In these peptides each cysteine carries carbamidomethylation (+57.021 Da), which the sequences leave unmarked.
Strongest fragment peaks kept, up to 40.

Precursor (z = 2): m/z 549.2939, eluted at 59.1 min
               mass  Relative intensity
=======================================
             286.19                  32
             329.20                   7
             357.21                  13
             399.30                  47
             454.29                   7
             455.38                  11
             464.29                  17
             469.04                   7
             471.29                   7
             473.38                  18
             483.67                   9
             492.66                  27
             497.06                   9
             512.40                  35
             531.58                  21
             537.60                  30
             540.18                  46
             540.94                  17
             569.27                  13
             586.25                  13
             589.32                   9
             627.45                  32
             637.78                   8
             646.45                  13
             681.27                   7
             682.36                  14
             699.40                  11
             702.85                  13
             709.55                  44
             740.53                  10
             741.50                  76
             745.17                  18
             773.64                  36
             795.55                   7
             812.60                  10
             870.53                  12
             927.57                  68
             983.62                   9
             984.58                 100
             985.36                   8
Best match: IGGENDLLTR[Label:13C(6)15N(4)] (0.99)
Mods: a heavy SILAC label on R10
Chemical formula: C39[13C]6H78N10[15N]4O17
Calculated monoisotopic mass: 1096.5752 Da
Backbone bonds with an ion: 8 of 9
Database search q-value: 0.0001
From protein: Carbamoyl phosphate synthase large chain (carB, A6QGA4)
Residues: 987-996
Residues whose order the peaks leave open: T9-R10
Peak identities: y2 at 286.19, a4 at 329.20, b4 at 357.21, y3 at 399.30, b5-NH3 at 454.29, y8-H2O++ at 455.38, y8++ at 464.29, b5 at 471.29, y4 at 512.40, parent-H2O++ at 540.18, b6-NH3 at 569.27, b6 at 586.25, y5 at 627.45, b7-H2O at 681.27, b7-NH3 at 682.36, b7 at 699.40, y6 at 741.50, b8-NH3 at 795.55, b8 at 812.60, y7 at 870.53, y8 at 927.57, y9 at 984.58

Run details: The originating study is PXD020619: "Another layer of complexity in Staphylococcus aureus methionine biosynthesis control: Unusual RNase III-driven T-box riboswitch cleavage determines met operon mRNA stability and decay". The sample is from Staphylococcus aureus subsp. aureus str. Newman. Protein digestion was performed with trypsin. The fragments were produced by CID. MS2 resolution: low (0.5 m/z tolerance).